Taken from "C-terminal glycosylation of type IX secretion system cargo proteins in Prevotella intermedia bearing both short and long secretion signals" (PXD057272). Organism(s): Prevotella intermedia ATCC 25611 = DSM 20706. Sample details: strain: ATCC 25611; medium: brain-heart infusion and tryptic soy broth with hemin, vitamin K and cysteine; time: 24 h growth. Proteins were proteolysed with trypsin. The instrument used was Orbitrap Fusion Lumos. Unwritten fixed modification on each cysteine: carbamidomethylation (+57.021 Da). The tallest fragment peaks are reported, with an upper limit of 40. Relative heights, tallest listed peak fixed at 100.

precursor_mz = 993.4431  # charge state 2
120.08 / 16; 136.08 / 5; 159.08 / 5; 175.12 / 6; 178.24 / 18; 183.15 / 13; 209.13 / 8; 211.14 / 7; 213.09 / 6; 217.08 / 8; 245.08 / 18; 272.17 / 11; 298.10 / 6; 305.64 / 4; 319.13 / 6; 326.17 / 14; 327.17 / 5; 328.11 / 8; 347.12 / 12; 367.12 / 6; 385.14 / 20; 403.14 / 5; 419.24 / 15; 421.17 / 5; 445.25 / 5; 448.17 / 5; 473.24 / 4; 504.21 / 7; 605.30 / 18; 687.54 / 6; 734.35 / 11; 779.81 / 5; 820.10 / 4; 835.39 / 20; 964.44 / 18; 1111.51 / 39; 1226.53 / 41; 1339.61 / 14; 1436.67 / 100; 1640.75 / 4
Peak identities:
- Imm-F, 120.08
- internal-TG, 159.08
- y1, 175.12
- internal-PL-CO, 183.15
- internal-PL, 211.14
- a2, 217.08
- b2, 245.08
- y2, 272.17
- internal-PLD, 326.17
- b3-H2O, 328.11
- b4-H2O, 385.14
- b4, 403.14
- y3, 419.24
- internal-FPLD, 473.24
- y5, 605.30
- y6, 734.35
- y7, 835.39
- y8, 964.44
- y9, 1111.51
- y10, 1226.53
- y11, 1339.61
- y12, 1436.67
- y14, 1640.75
Putative peptide: DETGFPLDFETEGEFPR [almost certain]
Formula: C89H124N20O32
Theoretical neutral mass: 1984.8691 Da
Precursor mass error: +1.3 ppm
Bond coverage: 14 of 16
Neutral mass: 1984.872 Da